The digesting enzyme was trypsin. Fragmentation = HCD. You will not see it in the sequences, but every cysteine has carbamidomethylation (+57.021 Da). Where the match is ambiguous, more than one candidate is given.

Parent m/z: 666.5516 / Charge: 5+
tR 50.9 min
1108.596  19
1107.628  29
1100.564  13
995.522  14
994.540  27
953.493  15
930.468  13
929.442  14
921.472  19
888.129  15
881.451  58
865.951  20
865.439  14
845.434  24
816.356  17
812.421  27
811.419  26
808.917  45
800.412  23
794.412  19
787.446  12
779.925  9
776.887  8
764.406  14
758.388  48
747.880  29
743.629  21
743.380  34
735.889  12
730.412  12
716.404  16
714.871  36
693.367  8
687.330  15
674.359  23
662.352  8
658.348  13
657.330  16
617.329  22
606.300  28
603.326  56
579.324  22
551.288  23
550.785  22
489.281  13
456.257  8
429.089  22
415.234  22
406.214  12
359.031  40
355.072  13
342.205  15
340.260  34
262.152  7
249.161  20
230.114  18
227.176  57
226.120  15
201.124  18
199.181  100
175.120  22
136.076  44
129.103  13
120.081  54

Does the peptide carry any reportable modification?
No reportable modification.

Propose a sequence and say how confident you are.
LIDPQTQVSRANFELTSVTQFAAHQENKR
How sure: 0.99

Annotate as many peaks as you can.
imm(F) (120.081); y1 (175.120); a2 (199.181); internal VT (201.124); internal PQ (226.120); b2 (227.176); internal QT (230.114); b3 (342.205); y6(2+) (406.214); y9(2+) (550.785); y9(2+) M+1 (551.288); y10-NH3(2+) (606.300); y5-NH3 (657.330); b12(2+) (662.352); y5 (674.359); y12(2+) (714.871); b13(2+) (735.889); y13(2+) (758.388); b14(2+) (800.412); y14(2+) (808.917); y6 (811.419); y6 M+1 (812.421); y24(3+) (921.472); y8 (953.493); y9 (1100.564)